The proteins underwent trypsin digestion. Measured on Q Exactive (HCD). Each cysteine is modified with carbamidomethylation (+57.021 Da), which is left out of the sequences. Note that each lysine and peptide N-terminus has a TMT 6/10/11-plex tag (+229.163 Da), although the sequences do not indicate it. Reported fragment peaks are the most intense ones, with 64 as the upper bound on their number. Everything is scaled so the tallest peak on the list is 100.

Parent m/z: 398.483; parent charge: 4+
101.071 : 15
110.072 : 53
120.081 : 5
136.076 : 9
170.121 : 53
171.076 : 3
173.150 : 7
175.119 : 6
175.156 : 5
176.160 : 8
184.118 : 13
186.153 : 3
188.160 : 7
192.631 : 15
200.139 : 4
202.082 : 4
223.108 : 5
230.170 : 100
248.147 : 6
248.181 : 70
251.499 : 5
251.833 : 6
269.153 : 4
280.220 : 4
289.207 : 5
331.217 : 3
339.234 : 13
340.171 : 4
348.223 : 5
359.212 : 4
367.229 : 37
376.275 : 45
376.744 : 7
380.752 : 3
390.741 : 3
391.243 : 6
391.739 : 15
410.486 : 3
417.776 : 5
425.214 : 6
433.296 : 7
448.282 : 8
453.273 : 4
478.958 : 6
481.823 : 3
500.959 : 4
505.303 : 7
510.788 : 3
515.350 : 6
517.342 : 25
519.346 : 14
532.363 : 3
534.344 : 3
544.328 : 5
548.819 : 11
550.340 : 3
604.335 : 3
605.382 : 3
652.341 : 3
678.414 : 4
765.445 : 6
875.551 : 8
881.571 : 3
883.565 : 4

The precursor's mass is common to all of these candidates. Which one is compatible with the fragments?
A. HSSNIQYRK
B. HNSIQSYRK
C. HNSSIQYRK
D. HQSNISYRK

Candidate D: HQSNISYRK. b and y ions matched in the spectrum: 4 for A, 5 for B, 4 for C and 9 for D.

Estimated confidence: 99%
Fragment matches: 101.071 -> imm Q, 110.072 -> imm H, 136.076 -> imm Y, 184.118 -> b1^2, 230.170 -> whole tag, 248.147 -> b2^2, 339.234 -> a1, 340.171 -> b4-NH3^2, 348.223 -> y3^2, 367.229 -> b1, 376.275 -> y1, 391.739 -> y4^2, 448.282 -> y5^2, 505.303 -> y6^2, 515.350 -> y2-NH3, 548.819 -> y7^2, 604.335 -> y8-NH3^2, 678.414 -> y3-NH3, 765.445 -> y4-NH3